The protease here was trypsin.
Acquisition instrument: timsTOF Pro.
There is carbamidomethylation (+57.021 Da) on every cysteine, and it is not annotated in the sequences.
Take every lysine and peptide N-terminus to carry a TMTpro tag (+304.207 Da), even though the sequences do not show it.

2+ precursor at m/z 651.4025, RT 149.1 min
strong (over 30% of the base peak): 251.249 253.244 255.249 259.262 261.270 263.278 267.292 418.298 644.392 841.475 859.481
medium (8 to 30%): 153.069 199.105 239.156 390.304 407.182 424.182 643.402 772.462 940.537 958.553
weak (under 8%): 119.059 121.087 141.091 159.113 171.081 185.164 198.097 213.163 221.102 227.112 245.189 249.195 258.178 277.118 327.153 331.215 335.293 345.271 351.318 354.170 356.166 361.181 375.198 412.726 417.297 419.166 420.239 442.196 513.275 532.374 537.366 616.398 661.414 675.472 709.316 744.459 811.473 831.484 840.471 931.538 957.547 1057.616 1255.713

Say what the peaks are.
245.189 [y2] | 418.298 [b1] | 644.392 [b3] | 772.462 [b4] | 859.481 [b5] | 958.553 [b6] | 1057.616 [b7] | 841.475 [b5-H2O] | 940.537 [b6-H2O] | 390.304 [a1] | 616.398 [a3] | 744.459 [a4] | 831.484 [a5] | 442.196 [internal PEQS]

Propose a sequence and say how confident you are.
IPEQSVVLL, very strong, 98%